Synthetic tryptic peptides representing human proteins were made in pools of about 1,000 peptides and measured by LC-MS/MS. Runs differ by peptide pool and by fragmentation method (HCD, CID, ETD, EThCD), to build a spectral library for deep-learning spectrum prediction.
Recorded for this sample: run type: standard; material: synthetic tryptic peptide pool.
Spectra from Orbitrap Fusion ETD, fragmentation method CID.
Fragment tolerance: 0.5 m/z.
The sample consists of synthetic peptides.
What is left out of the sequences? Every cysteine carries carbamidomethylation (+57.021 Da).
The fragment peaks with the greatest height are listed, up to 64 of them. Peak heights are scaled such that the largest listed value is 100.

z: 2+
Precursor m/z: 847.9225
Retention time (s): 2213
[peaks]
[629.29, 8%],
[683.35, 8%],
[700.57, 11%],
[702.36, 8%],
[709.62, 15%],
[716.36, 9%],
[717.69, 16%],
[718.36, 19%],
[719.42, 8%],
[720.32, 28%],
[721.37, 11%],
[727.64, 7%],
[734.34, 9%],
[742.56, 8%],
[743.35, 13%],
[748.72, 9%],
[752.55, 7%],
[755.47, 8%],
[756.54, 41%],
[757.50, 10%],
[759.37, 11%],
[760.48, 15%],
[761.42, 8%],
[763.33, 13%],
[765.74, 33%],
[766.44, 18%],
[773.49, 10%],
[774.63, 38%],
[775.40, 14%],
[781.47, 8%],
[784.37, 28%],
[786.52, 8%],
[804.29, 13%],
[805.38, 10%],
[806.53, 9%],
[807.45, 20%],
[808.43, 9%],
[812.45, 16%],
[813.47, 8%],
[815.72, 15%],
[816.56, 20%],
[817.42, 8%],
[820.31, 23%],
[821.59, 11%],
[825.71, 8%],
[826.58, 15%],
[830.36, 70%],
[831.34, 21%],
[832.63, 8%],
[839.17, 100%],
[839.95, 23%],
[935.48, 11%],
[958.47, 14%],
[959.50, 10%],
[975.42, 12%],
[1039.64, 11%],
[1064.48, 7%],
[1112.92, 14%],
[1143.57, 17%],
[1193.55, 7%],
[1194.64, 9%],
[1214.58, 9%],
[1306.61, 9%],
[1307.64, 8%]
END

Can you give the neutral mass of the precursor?
By the relation M = (m/z − 1.00728) × 2, M is 1693.830 Da.

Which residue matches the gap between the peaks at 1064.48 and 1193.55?
A difference of 129.07 is observed; it matches glutamate (E), residue mass 129.04.

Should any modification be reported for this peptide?
Yes; oxidation on M4.

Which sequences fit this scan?
QILM(ox)EEKSPSFQLE 99%

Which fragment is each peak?
y6 (720.32) | y7 +S (807.45) | y8 +K (935.48) | y9 +E (1064.48) | y10 +E (1193.55) | y12^2+ +LM(ox) (727.64) | b6 (760.48) | b8 +KS (975.42) | b11 +PSF (1306.61) | b13^2+ +QL (774.63) | y6-H2O (702.36) | b6-H2O (742.56) | b6-NH3 (743.35) | b8-NH3 (958.47) | prec-H2O^2+ (839.17) | y6 M+1 (721.37) | b6 M+1 (761.42) | y7 M+1 (808.43) | b8-NH3 M+1 (959.50) | b11 M+1 (1307.64)

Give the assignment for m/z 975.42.
What appears at m/z 975.42 is b8, namely the first 8 residues (QILMEEKS), charge 1+.

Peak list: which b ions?
b6, b8, b11 and b13.